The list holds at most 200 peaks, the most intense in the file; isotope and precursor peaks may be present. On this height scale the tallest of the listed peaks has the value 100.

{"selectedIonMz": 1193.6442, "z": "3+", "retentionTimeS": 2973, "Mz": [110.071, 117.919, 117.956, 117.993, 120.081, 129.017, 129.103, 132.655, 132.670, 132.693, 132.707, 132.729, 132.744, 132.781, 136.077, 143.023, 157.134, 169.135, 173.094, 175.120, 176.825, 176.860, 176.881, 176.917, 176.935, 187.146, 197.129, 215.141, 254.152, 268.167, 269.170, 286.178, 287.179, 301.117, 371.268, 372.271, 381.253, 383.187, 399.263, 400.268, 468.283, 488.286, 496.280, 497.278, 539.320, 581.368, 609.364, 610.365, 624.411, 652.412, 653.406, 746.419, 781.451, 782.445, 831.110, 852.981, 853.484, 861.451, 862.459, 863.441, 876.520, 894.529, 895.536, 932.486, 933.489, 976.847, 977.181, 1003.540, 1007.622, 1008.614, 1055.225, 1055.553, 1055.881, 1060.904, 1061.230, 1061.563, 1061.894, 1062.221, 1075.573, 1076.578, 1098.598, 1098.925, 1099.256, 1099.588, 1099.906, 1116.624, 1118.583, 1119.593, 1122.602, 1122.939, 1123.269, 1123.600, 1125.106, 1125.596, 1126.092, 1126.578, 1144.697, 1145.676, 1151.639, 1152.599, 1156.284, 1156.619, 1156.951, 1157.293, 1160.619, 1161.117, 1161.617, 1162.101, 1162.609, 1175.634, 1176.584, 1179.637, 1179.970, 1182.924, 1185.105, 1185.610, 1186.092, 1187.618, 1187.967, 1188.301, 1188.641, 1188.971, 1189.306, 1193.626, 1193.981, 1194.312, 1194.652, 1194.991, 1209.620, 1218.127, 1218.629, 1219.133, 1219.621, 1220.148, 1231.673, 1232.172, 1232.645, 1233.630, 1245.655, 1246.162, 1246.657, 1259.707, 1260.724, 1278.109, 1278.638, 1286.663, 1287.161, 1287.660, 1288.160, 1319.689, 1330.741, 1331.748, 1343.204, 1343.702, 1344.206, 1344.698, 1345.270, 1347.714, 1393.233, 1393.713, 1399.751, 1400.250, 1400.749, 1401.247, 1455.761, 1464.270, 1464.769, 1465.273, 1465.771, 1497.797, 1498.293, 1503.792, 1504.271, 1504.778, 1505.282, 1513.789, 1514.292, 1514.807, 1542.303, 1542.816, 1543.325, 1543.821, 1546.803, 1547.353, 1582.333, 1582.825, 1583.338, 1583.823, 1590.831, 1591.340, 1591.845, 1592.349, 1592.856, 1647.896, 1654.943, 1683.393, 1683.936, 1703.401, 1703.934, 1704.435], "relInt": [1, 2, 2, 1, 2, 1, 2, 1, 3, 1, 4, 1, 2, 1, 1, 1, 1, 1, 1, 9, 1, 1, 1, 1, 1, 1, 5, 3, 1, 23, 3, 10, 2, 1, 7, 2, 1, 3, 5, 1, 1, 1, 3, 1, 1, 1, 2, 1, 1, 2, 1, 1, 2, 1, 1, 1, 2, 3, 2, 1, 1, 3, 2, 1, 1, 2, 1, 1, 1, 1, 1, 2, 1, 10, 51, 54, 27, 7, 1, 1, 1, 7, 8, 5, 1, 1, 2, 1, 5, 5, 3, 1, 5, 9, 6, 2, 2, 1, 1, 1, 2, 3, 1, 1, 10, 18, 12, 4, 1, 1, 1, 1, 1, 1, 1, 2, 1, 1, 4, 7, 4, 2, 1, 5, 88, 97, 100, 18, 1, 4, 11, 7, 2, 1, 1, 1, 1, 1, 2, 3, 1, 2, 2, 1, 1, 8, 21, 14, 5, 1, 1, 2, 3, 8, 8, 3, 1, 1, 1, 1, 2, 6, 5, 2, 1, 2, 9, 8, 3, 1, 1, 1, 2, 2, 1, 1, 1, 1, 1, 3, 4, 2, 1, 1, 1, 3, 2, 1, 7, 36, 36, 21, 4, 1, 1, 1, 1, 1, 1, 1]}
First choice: LTALPGVELLHDAPFGNEFAVRLPVSAFEVVDR (99%)
Modified residues: none; Chemical formula: C165H256N42O47; Calculated mass: 3577.8933 Da; Error: +4.9 ppm; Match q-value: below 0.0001; Neutral mass: 3577.911 Da; Residues whose order the peaks leave open: L1-T2, P14-E18, F19-R22, P24-E29, V30-D32
Interpreted peaks: 268.167 b3-18 | 1287.161 y23^2+ M+1 | 1161.117 y21^2+ M+1 | 1287.660 y23^2+ M+2 | 1161.617 y21^2+ M+2 | 1218.629 y22^2+ M+1 | 1160.619 y21^2+ | 286.178 b3 | 175.120 y1 | 1343.702 y24^2+ M+1 | 1286.663 y23^2+ | 1344.206 y24^2+ M+2 | 371.268 a4 | 1590.831 y29^2+ | 1219.133 y22^2+ M+2 | 1188.301 precursor-17^3+ M+1 | 1400.250 y25^2+ M+1 | 197.129 b2-18 | 399.263 b4 | 1400.749 y25^2+ M+2 | 1288.160 y23^2+ M+3 | 1125.106 y20^2+ | 1187.967 precursor-17^3+ | 1188.641 precursor-17^3+ M+2 | 1218.127 y22^2+ | 1543.325 y28^2+ M+2 | 269.170 b3-18 M+1 | 1344.698 y24^2+ M+3 | 1582.825 y29-17^2+ M+1 | 1542.816 y28^2+ M+1 | 1343.204 y24^2+ | 215.141 b2 | 496.280 PGVEL internal | 894.529 b9 | 609.364 PGVELL internal | 1399.751 y25^2+ | 1543.821 y28^2+ M+3 | 1259.707 b12 | 781.451 b8 | 652.412 b7 | 1583.338 y29-17^2+ M+2 | 1464.270 y26^2+ | 1144.697 b11 | 1188.971 precursor-17^3+ M+3 | 1401.247 y25^2+ M+3 | 287.179 b3 M+1 | 853.484 y15^2+ M+1 | 1118.583 y10 | 120.081 imm F | 372.271 a4 M+1 | 1331.748 b13 M+1 | 895.536 b9 M+1 | 1231.673 y11 | 488.286 y4 | 1582.333 y29-17^2+ | 1514.292 y27^2+ M+1 | 1330.741 b13 | 876.520 b9-18 | 254.152 PGV internal | 1003.540 y9-18 | 610.365 PGVELL internal M+1 | 1119.593 y10 M+1 | 852.981 y15^2+ | 187.146 a2 | 1542.303 y28^2+ | 1007.622 b10 | 1514.807 y27^2+ M+2 | 400.268 b4 M+1 | 1209.620 y22-17^2+ | 1513.789 y27^2+ | 381.253 b4-18 | 1455.761 y26-17^2+ | 624.411 a7 | 301.117 GNE internal | 110.071 imm H

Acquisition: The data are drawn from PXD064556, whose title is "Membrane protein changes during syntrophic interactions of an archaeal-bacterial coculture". Species listed for the study: Nitratidesulfovibrio vulgaris str. Hildenborough and Methanococcus maripaludis S2. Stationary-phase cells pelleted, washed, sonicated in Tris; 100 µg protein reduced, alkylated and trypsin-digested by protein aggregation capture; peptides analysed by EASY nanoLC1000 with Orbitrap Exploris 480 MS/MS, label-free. Experimental condition: material: whole cells; medium: CCMA medium, anaerobic, 37 °C; time: stationary phase. Protease used: trypsin. MS instrument: Orbitrap Exploris 480 | fragmentation: HCD.